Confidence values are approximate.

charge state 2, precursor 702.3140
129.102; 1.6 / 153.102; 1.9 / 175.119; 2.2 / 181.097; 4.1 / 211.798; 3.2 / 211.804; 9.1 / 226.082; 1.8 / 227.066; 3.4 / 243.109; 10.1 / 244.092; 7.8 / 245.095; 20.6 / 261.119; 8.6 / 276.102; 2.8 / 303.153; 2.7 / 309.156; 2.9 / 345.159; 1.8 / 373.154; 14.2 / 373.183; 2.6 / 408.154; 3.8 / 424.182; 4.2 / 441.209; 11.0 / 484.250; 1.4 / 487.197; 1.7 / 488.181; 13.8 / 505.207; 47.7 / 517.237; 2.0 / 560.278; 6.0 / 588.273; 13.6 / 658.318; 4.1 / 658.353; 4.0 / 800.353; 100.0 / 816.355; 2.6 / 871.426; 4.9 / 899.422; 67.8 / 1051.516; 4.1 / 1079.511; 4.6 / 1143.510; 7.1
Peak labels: y2+ +QN (261.119) | y3+ +M(+15.99) (408.154) | y4+ +P (505.207) | y7+ +PDV (816.355) | b3+ +SER (373.183) | b5+ +GS (517.237) | b6+ +A (588.273) | b8+ +PD (800.353) | b9+ +V (899.422) | b11+ +PM(+15.99) (1143.510) | y2-H2O+ (243.109) | y2-NH3+ (244.092) | y4-H2O+ (487.197) | y4-NH3+ (488.181) | b9-H2O++ (441.209) | b11-CH4SO+ (1079.511) | a6+ (560.278) | a9+ (871.426) | int(PM(+15.99)) (245.095) | int(M(+15.99)Q) (276.102) | int(PM(+15.99)Q) (373.154)
Matches:
1. SERGSAPDVPM(+15.99)QN (99%)
PTMs: oxidation on M11 | Monoisotopic mass: 1402.6147 Da | Matched intensity: 87% | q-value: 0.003 | Precursor neutral mass: 1402.613 Da | Cleavage: one end was not made by the enzyme | Order not shown by the fragments: S1-R3, G4-S5, P7-D8, Q12-N13

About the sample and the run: The digestion used trypsin. Ions fragmented via HCD.